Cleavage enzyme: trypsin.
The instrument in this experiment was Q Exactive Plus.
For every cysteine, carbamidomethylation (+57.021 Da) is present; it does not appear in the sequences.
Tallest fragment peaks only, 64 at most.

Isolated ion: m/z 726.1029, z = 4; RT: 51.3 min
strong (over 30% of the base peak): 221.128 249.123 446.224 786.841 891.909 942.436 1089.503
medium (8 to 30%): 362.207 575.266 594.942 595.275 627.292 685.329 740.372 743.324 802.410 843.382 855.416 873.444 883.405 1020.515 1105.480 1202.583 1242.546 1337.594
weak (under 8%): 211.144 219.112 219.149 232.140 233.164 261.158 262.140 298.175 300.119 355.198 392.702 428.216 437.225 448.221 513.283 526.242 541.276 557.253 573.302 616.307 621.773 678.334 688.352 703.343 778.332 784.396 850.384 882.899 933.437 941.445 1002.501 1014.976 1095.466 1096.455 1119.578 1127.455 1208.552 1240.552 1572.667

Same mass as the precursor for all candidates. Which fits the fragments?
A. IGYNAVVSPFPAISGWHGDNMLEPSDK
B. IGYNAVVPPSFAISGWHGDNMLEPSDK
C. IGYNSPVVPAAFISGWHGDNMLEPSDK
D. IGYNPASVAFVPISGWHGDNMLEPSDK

Which one? D, IGYNPASVAFVPISGWHGDNMLEPSDK. Matched b and y ions: 13 for A, 13 for B, 13 for C and 23 for D.

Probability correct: 0.99
Identified fragments: {"int PI": 211.144, "int AF": 219.112, "y2": 262.140, "int PIS": 298.175, "int PSD": 300.119, "int PASV": 355.198, "y4-H2O": 428.216, "y4": 446.224, "b4": 448.221, "int PISGW": 541.276, "y5-H2O": 557.253, "int PASVAF": 573.302, "y5": 575.266, "y16(3+)": 594.942, "y16(3+) M+1": 595.275, "b6": 616.307, "y11(2+)": 621.773, "int PISGWH": 678.334, "b7-H2O": 685.329, "y6": 688.352, "b7": 703.343, "y13(2+)": 743.324, "y14-NH3(2+)": 778.332, "b8-H2O": 784.396, "y14(2+)": 786.841, "b8": 802.410, "y15(2+)": 843.382, "b9": 873.444, "y16-H2O(2+)": 882.899, "y16-NH3(2+)": 883.405, "y16(2+)": 891.909, "y8": 933.437, "y17(2+)": 941.445, "b10-H2O": 1002.501, "y18(2+)": 1014.976, "b10": 1020.515, "y10": 1105.480, "b11": 1119.578, "y11": 1242.546, "y14": 1572.667}